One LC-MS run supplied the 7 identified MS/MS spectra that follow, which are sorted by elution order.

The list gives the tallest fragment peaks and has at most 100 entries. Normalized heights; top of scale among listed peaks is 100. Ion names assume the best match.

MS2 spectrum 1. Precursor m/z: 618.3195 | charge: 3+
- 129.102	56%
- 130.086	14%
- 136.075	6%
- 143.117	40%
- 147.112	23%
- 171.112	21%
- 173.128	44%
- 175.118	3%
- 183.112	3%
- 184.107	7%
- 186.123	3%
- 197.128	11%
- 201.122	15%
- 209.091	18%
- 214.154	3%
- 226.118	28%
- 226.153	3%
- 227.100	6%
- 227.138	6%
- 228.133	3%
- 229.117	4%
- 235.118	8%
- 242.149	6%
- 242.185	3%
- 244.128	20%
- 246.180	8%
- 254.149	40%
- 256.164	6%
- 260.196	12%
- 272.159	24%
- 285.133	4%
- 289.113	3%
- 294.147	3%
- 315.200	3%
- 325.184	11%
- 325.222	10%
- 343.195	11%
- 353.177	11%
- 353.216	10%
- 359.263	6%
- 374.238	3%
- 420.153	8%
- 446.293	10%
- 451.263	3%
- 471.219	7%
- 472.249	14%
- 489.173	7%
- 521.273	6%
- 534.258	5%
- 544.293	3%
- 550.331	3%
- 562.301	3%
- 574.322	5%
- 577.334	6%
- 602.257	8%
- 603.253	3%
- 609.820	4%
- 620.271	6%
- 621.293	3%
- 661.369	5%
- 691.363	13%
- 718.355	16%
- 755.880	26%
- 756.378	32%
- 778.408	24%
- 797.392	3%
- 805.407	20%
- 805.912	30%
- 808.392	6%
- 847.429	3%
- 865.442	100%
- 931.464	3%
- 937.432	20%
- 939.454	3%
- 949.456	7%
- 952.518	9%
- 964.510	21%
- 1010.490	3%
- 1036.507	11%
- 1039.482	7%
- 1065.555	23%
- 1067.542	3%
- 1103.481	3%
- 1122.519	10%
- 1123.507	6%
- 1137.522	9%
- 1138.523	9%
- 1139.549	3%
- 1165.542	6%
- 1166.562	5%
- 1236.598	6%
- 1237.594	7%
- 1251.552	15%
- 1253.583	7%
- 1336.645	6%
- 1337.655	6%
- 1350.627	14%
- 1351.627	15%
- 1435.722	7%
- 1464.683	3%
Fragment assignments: 147.112 -> y1, 260.196 -> y2, 374.238 -> y3, 574.322 -> y5, 949.456 -> y8, 609.820 -> y10²⁺, 691.363 -> y11²⁺, 755.880 -> y12²⁺, 805.407 -> y13²⁺, 244.128 -> b2, 343.195 -> b3, 472.249 -> b4, 797.392 -> b13²⁺, 129.102 -> y1-H2O, 130.086 -> y1-NH3, 242.185 -> y2-H2O, 931.464 -> y8-H2O, 226.118 -> b2-H2O, 227.100 -> b2-NH3, 325.184 -> b3-H2O, 315.200 -> a3, 136.075 -> Imm-Y, 756.378 -> y12²⁺ isotope, 805.912 -> y13²⁺ isotope
Proposed peptide: DKVEYLRPYDEANLK (99%)
Monoisotopic mass: 1851.9367 Da
Error: -0.0 ppm
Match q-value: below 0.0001
Taxon: Mytilus edulis
Precursor neutral mass: 1851.937 Da
Probably co-isolated: GITVSSNMSIVK (2+, m/z 618.34): 171.112 -> b2, 246.180 -> y2, 272.159 -> b3, 359.263 -> y3, 446.293 -> y4, 577.334 -> y5, 778.408 -> y7, 865.442 -> y8, 964.510 -> y9, 1065.555 -> y10

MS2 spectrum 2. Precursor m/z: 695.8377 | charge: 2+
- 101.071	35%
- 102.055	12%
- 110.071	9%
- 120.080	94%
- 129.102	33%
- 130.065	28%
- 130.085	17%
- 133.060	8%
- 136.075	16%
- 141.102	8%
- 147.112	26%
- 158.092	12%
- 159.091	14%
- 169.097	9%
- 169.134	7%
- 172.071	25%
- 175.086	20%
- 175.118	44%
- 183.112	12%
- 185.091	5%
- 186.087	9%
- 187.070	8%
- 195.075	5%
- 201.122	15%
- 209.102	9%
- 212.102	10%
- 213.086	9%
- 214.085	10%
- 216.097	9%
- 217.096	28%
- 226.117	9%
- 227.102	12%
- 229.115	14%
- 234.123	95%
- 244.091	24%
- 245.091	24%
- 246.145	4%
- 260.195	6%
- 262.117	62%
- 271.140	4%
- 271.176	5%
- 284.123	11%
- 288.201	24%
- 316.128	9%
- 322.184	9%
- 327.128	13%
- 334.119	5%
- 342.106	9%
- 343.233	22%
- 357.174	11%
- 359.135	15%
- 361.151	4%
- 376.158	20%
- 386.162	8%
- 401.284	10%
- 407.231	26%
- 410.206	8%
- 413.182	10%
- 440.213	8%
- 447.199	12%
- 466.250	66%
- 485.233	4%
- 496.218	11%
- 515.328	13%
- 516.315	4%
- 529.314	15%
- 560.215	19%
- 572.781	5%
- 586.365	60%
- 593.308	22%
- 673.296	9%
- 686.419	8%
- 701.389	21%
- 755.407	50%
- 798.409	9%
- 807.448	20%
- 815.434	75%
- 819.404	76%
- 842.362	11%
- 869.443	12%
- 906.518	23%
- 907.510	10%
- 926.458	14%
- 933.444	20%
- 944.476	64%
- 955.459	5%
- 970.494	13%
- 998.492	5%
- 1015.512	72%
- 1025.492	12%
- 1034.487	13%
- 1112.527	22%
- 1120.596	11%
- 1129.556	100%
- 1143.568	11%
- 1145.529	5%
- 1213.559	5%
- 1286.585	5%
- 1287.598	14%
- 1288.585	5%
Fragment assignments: 147.112 -> y1, 260.195 -> y2, 407.231 -> y3, 593.308 -> y4, 819.404 -> y6, 410.206 -> y6²⁺, 933.444 -> y7, 1034.487 -> y8, 229.115 -> b2, 357.174 -> b3, 129.102 -> y1-H2O, 130.085 -> y1-NH3, 343.233 -> y3-CH4SO, 529.314 -> y4-CH4SO, 755.407 -> y6-CH4SO, 869.443 -> y7-CH4SO, 970.494 -> y8-CH4SO, 1145.529 -> y9-NH3, 572.781 -> y9-H2O²⁺, 440.213 -> b4-H2O, 201.122 -> a2, 101.071 -> Imm-Q, 102.055 -> Imm-E, 159.091 -> Imm-W
Proposed peptide: IDQTNPEWM[Oxidation]IK (90%)
Monoisotopic mass: 1389.6599 Da
Error: +0.7 ppm
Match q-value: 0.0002
Taxon: Mytilus edulis
Precursor neutral mass: 1389.661 Da

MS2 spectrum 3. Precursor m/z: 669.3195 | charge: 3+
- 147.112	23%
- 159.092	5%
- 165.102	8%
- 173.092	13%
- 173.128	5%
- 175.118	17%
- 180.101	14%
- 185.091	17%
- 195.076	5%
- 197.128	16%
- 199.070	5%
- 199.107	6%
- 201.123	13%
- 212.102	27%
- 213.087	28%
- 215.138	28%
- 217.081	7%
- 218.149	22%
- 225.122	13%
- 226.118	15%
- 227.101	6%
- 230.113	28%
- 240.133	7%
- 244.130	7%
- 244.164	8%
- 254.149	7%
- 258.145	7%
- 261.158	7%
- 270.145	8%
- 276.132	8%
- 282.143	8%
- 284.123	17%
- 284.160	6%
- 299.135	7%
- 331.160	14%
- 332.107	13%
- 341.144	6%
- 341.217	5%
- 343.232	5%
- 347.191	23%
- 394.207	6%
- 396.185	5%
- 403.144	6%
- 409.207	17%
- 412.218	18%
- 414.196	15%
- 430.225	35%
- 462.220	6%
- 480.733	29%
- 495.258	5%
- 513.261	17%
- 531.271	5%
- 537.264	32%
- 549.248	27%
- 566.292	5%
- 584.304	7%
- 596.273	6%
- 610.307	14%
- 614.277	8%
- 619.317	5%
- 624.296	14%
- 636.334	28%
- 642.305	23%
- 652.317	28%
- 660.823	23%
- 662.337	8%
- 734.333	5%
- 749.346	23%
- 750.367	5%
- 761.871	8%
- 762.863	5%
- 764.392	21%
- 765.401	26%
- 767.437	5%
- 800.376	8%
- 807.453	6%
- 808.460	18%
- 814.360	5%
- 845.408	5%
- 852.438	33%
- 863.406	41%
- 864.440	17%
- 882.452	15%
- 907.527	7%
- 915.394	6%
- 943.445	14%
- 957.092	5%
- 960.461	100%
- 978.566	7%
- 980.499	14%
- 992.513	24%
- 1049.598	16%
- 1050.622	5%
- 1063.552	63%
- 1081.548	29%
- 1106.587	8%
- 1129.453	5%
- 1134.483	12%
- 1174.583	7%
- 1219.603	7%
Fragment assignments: 147.112 -> y1, 347.191 -> y3, 462.220 -> y4, 549.248 -> y5, 662.337 -> y6, 863.406 -> y8, 960.461 -> y9, 480.733 -> y9²⁺, 230.113 -> b2, 331.160 -> b3, 531.271 -> b5, 258.145 -> y2-H2O, 212.102 -> b2-H2O, 213.087 -> b2-NH3, 414.196 -> b4-H2O, 513.261 -> b5-H2O, 584.304 -> b6-H2O, 800.376 -> b8-H2O, 915.394 -> b9-H2O, 299.135 -> PNS internal, 332.107 -> SED internal, 403.144 -> ASED internal, 412.218 -> IPNS internal, 430.225 -> QTTV internal, 614.277 -> PNSLSD internal
Proposed peptide: TQTTVASEDIPNSLSDAEK (90%)
Monoisotopic mass: 2004.9488 Da
Error: -6.0 ppm
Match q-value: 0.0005
Taxon: Mytilus edulis
Precursor neutral mass: 2004.937 Da

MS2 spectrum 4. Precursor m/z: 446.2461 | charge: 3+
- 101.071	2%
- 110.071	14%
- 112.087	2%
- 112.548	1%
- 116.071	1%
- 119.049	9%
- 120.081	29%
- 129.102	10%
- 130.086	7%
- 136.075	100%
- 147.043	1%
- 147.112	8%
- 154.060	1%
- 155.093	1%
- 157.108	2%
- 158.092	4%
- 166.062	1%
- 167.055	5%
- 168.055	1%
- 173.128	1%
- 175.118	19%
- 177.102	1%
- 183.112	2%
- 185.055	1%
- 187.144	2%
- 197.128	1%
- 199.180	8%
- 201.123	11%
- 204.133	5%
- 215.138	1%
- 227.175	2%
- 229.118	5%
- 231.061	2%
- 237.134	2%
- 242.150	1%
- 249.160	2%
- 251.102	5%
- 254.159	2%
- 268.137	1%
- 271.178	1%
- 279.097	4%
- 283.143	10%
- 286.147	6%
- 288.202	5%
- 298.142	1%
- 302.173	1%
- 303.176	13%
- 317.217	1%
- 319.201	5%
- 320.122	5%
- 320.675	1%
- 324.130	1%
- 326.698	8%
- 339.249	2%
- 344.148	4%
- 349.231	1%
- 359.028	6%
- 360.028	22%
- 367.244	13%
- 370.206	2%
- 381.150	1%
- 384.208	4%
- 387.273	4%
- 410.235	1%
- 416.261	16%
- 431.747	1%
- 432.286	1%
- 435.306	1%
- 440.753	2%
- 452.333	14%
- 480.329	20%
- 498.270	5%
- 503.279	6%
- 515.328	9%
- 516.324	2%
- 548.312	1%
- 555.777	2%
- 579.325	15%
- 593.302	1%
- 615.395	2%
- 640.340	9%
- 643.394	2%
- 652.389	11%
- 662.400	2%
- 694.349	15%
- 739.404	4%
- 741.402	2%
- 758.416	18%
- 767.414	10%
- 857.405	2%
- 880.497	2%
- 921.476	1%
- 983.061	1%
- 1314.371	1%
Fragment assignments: 175.118 -> y1, 288.202 -> y2, 387.273 -> y3, 515.328 -> y4, 652.389 -> y5, 326.698 -> y5²⁺, 767.414 -> y6, 384.208 -> y6²⁺, 880.497 -> y7, 440.753 -> y7²⁺, 498.270 -> y8²⁺, 555.777 -> y9²⁺, 227.175 -> b2, 157.108 -> y1-H2O, 158.092 -> y1-NH3, 271.178 -> y2-NH3, 431.747 -> y7-H2O²⁺, 199.180 -> a2, 101.071 -> Imm-Q, 110.071 -> Imm-H, 112.087 -> Imm-R-NH3
Proposed peptide: LLDDLDHQVLR (99%)
Monoisotopic mass: 1335.7147 Da
Error: +1.3 ppm
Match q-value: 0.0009
Taxon: Mytilus edulis
Precursor neutral mass: 1335.716 Da
Probably co-isolated: RPLLYDYLQR (3+, m/z 446.25): 254.159 -> b2, 303.176 -> y2, 367.244 -> b3, 416.261 -> y3, 480.329 -> b4, 579.325 -> y4, 643.394 -> b5, 694.349 -> y5, 758.416 -> b6, 921.476 -> b7

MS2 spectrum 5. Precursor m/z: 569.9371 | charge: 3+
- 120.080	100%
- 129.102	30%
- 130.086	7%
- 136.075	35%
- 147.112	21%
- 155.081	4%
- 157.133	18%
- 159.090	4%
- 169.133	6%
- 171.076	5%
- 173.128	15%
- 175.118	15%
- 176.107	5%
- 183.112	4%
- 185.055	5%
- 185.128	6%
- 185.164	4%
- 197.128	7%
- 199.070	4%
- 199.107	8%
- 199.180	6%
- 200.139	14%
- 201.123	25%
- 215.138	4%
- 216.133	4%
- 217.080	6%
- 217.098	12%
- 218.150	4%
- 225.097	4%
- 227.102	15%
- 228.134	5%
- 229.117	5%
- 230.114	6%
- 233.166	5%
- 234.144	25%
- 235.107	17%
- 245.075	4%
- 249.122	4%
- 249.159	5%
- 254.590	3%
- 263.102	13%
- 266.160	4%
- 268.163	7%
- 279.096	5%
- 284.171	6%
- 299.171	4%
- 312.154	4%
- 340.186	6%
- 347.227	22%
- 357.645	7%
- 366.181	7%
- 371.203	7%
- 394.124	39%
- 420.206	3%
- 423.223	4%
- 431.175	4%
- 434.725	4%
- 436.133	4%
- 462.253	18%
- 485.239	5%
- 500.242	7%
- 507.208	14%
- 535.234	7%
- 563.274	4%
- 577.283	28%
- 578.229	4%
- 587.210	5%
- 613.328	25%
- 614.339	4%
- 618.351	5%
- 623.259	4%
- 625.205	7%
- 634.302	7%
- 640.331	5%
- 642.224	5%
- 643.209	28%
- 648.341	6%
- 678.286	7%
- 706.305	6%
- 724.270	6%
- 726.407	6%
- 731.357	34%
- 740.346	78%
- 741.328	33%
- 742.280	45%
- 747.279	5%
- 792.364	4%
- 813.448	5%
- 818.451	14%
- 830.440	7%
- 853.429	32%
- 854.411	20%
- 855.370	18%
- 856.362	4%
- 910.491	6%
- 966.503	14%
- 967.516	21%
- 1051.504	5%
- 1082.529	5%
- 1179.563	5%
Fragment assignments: 147.112 -> y1, 234.144 -> y2, 420.206 -> y4, 535.234 -> y5, 634.302 -> y6, 731.357 -> y7, 366.181 -> y7²⁺, 217.080 -> b2, 129.102 -> y1-H2O, 130.086 -> y1-NH3, 216.133 -> y2-H2O, 199.070 -> b2-H2O, 120.080 -> Imm-F
Proposed peptide: ESDGSFAAIVPVDEGSK (90%)
Monoisotopic mass: 1706.7999 Da
Error: -6.1 ppm
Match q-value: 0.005
Taxon: Mytilus edulis
Precursor neutral mass: 1706.789 Da
Probably co-isolated: DNGM[Oxidation]HAVIIYDDLSK (3+, m/z 569.61): 347.227 -> y3, 462.253 -> y4, 577.283 -> y5, 642.224 -> b6, 740.346 -> y6, 853.429 -> y7

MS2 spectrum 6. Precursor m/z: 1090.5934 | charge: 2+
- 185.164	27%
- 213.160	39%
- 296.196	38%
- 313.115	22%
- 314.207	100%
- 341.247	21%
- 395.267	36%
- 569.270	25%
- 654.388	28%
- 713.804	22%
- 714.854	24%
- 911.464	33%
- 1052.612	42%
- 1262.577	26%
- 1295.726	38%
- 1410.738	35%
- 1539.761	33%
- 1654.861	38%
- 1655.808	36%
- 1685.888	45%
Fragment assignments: 654.388 -> y6, 1052.612 -> y10, 1295.726 -> y12, 1410.738 -> y13, 213.160 -> b2, 314.207 -> b3, 911.464 -> b17²⁺, 296.196 -> b3-H2O, 395.267 -> b4-H2O, 185.164 -> a2
Proposed peptide: IVTVLDEDKDGIIDASHVLK (90%)
Monoisotopic mass: 2179.1736 Da
Error: -0.6 ppm
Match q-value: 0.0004
Taxon: Mytilus edulis
Precursor neutral mass: 2179.172 Da

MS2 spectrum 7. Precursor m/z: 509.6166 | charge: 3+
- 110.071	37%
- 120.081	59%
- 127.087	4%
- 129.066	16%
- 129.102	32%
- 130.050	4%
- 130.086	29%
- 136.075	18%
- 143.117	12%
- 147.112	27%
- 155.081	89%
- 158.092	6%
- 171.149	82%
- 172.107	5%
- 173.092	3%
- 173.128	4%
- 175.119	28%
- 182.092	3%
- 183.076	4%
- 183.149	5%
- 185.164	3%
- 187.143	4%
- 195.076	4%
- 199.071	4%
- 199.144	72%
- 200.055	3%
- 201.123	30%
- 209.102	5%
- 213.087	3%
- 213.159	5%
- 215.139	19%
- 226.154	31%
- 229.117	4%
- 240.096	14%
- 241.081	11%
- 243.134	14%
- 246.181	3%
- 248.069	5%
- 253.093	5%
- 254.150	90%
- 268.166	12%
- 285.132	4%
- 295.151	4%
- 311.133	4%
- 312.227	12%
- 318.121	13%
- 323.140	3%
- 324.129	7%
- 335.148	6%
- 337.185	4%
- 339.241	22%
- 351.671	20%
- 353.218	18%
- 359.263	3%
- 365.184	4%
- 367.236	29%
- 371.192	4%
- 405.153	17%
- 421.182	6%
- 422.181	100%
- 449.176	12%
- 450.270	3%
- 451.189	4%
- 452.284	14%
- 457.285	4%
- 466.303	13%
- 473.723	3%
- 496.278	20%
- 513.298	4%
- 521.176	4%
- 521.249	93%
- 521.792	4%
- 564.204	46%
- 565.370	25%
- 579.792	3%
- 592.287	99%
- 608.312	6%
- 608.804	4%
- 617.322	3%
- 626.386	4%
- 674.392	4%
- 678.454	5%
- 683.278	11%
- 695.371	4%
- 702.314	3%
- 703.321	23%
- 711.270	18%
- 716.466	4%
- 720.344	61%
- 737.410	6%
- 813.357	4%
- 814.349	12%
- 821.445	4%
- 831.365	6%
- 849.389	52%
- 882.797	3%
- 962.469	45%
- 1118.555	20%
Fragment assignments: 175.119 -> y1, 335.148 -> y2, 422.181 -> y3, 521.249 -> y4, 592.287 -> y5, 720.344 -> y6, 849.389 -> y7, 962.469 -> y8, 1118.555 -> y10, 608.312 -> y11²⁺, 199.144 -> b2, 312.227 -> b3, 466.303 -> b5, 565.370 -> b6, 678.454 -> b7, 158.092 -> y1-NH3, 318.121 -> y2-NH3, 405.153 -> y3-NH3, 703.321 -> y6-NH3, 351.671 -> y6-H2O²⁺, 171.149 -> a2, 127.087 -> PG-CO internal, 155.081 -> PG internal, 185.164 -> VL-CO internal, 213.159 -> VL internal, 215.139 -> LE-CO internal, 243.134 -> LE internal, 248.069 -> SC[Carbamidomethyl] internal, 254.150 -> PGV internal, 268.166 -> LPG internal, 367.236 -> VLPG internal, 371.192 -> LEQ internal, 496.278 -> PGVLE internal
Proposed peptide: VVLPGVLEQAVSC[Carbamidomethyl]R (99%)
Monoisotopic mass: 1525.8286 Da
Error: -0.4 ppm
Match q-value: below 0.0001
Taxon: Mytilus edulis
Precursor neutral mass: 1525.828 Da

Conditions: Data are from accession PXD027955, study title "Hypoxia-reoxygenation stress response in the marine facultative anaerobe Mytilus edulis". Sample from Mytilus edulis. The study tests how isolated mitochondria of the blue mussel respond to acute hypoxia-reoxygenation stress (10 min anoxia then 15 min reoxygenation) compared with normoxic controls. Enriched mitochondrial phosphoproteins were analysed by label-free LC-MS/MS in five biological replicates per condition. Sample details: material: digestive gland mitochondria; extract: phosphoprotein enrichment; treatment: hypoxia-reoxygenation (10 min anoxia, 15 min reoxygenation). The protease used was trypsin. Instrument = Q Exactive.